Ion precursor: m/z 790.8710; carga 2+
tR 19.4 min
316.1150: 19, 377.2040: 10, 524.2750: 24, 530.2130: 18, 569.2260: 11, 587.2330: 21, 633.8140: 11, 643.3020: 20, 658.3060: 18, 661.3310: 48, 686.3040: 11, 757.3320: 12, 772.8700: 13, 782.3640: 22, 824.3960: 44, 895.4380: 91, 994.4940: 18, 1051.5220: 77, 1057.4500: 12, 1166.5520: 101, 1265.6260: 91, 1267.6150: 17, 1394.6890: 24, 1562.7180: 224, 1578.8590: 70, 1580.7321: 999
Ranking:
  EGEVDGVAYHFTEK (high, 99%)
Mods: none | Calculated monoisotopic mass: 1579.7155 Da | Bonds covered: 9 of 13 | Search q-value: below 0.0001 | Neutral mass: 1579.727 Da
Peak assignments:
316.1150 b3
377.2040 y3
524.2750 y4
530.2130 b5
569.2260 b6-18
587.2330 b6
658.3060 a7
661.3310 y5
686.3040 b7
757.3320 b8
782.3640 p-17^2+
824.3960 y6
895.4380 y7
994.4940 y8
1051.5220 y9
1057.4500 b10
1166.5520 y10
1265.6260 y11
1580.7321 p

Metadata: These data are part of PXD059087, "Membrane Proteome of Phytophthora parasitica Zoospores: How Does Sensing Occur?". Species: Phytophthora nicotianae. Sample details: material: zoospore flagella membrane fraction; time: zoospore stage; medium: V8 liquid medium, then 2% water agar for 7 days, zoospores released in water; extract: membrane-enriched (Mem-PER), SDS-PAGE gel band in-gel tryptic digest. The sample was digested using trypsin. Run on timsTOF Pro.